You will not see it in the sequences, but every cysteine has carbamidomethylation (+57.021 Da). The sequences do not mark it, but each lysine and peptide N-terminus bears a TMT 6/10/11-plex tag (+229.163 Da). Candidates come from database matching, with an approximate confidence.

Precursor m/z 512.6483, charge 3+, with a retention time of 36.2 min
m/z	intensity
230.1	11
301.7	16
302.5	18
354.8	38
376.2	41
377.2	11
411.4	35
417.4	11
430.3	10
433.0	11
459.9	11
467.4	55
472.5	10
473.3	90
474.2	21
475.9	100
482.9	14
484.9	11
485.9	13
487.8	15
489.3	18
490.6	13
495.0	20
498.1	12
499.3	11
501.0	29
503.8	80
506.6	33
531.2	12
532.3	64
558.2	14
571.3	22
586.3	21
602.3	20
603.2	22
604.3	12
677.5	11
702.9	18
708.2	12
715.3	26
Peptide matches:
- NVQHLELPK [98%]
Mods: only the fixed ones
Elemental formula: C64[13C]8H120N16[15N]2O18
Mass error: -0.4 ppm
Share of listed intensity explained: 50%
Bond coverage: 6 of 8
Source protein: Multiple PDZ domain protein (MPDZ, O75970)
Protein positions: 1480-1488
Organism: Homo sapiens
Measured neutral mass: 1534.923 Da
Ions assigned: {"475.9": "b6²⁺", "473.3": "y2", "532.3": "b7²⁺", "376.2": "y1", "354.8": "b4²⁺", "411.4": "b5²⁺", "506.6": "parent-H2O³⁺", "715.3": "y4", "571.3": "b3", "474.2": "y2 M+1", "586.3": "y3", "377.2": "y1 M+1"}

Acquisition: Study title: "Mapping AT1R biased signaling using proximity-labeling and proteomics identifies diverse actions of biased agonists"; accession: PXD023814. The sample is from Homo sapiens. Recorded for this sample: material: cells (streptavidin-enriched proximity-labeled proteins); genotype: doxycycline-inducible AT1R-APEX overexpression; extract: biotin-streptavidin enrichment; method: TMT multiplexed labeling, Orbitrap. The proteins underwent trypsin digestion. Tandem mass spectra were obtained by CID. Fragment m/z values are accurate only to about 0.5.